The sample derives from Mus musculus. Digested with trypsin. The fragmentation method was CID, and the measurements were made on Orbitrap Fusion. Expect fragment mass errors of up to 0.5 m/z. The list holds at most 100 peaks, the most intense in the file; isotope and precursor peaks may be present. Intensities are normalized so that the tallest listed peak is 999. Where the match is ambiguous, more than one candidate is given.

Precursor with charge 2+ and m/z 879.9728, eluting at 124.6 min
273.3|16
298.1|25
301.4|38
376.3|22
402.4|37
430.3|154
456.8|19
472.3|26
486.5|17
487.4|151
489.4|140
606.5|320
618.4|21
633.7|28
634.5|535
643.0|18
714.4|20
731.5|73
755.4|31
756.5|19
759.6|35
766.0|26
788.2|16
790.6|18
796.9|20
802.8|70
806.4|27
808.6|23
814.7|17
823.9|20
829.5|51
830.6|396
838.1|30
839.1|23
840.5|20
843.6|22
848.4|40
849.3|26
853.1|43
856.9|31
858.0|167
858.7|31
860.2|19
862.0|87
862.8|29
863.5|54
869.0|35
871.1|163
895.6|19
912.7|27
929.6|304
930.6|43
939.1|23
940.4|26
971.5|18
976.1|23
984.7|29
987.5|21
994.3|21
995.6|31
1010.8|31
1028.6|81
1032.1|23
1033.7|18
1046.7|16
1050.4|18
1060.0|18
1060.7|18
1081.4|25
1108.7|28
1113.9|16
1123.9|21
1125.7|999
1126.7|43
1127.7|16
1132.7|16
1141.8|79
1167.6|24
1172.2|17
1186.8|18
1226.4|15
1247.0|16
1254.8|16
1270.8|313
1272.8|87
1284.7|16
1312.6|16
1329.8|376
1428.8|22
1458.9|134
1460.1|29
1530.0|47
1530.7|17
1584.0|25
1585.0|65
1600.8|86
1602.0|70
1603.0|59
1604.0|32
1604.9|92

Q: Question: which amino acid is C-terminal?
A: The residue is arginine (R).

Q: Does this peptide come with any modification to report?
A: Yes, modified as follows: a TMT 6/10/11-plex tag on the N-terminus.

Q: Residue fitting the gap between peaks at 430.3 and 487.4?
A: Gap of 57.1 observed, consistent with residue mass 57.0 for glycine (G).

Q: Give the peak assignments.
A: b1 301.4; a2 402.4; b2 430.3; y3-NH3 472.3; b3 487.4; y3 489.4; a4 606.5; y4 618.4; b4 634.5; b6 830.6; p-H2O++ 871.1; y7-NH3 912.7; y7 929.6; y7 M+1 930.6; y8 or b8 1028.6; y9-NH3 1108.7; y9 1125.7; y9 M+1 1126.7; b9 1141.8; b10 1270.8; y10 1272.8; y11 1329.8; a11 1428.8; y12 1458.9; y12 M+1 1460.1; b12 1585.0

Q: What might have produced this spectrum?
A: (tmt)-AEGFPVPTIEWQR (0.99)

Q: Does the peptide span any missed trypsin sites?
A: None present.

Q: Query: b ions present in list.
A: b1, b2, b3, b4, b6, b9, b10 and b12.

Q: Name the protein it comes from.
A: Papilin (Papln, Q9EPX2), residues 1067 to 1079.